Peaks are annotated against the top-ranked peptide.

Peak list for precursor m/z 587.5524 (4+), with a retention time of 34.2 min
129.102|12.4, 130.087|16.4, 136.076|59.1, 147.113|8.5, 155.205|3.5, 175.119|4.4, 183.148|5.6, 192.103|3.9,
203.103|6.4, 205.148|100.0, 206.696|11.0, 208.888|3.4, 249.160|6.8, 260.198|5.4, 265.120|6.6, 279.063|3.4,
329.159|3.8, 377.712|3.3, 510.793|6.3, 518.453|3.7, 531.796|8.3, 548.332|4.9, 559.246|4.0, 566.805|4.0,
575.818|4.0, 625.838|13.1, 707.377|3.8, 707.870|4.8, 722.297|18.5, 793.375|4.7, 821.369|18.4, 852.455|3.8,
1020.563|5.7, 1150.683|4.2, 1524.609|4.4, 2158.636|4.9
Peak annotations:
129.102: y1-H2O
130.087: y1-NH3
136.076: imm Y
147.113: y1
260.198: y2
265.120: YT internal
510.793: y9++
559.246: b5
566.805: y10-NH3++
625.838: y11++
707.377: y12++
722.297: b6
793.375: a7
821.369: b7
Best match: KEGDEYVIYTEGSNFKQVLK - 90%
Error: +2.6 ppm; Matched intensity: 47%; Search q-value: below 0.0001; Protein match: DNA-directed RNA polymerase subunit Rpo1C (rpo1C, Q8U0M5); Species: Pyrococcus furiosus; Observed mass: 2346.180 Da; Stretches of unproven order: K1-E5, T10-E11, G12-V18

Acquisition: Organism of origin: Pyrococcus furiosus. Digestion: trypsin. Acquisition was done on Q Exactive HF.